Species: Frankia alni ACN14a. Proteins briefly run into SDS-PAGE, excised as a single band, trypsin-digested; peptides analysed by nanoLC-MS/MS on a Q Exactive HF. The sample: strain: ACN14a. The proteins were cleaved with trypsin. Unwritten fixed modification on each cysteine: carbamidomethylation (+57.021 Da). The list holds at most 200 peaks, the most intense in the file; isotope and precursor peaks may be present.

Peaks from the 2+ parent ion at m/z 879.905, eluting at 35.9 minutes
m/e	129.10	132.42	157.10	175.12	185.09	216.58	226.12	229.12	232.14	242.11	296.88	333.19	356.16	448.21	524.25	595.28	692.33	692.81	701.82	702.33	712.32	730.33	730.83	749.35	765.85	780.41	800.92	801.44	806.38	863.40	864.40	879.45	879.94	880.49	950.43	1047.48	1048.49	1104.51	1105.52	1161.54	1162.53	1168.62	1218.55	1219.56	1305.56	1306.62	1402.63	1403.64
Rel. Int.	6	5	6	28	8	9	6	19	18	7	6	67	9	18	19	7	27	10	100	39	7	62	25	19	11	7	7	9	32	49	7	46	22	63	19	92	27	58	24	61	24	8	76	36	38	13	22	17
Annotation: 175.12 is y1, 232.14 is y2, 333.19 is y3, 448.21 is y4, 595.28 is y5, 692.33 is y6, 749.35 is y7, 806.38 is y8, 863.40 is y9, 950.43 is y10, 1047.48 is y11, 524.25 is y11++, 1104.51 is y12, 1161.54 is y13, 1218.55 is y14, 1402.63 is y16, 701.82 is y16++, 730.33 is y17++, 765.85 is y18++, 229.12 is b2, 712.32 is b9, 692.81 is y16-H2O++, 157.10 is internal PS-CO, 185.09 is internal PS, 226.12 is internal AGP, 242.11 is internal GPS, 356.16 is internal PSGGG, 702.33 is y16++ isotope, 730.83 is y17++ isotope, 864.40 is y9 isotope, 1048.49 is y11 isotope, 1105.52 is y12 isotope, 1219.56 is y14 isotope, 1403.64 is y16 isotope
Match: LDAGPSGGGPSGGGPFDTGR (firm)
Monoisotopic mass: 1757.7969 Da | Intensity explained: 80% | Species: Frankia alni | Observed mass: 1757.795 Da | Residues whose order the peaks leave open: L1-D2, P5-S6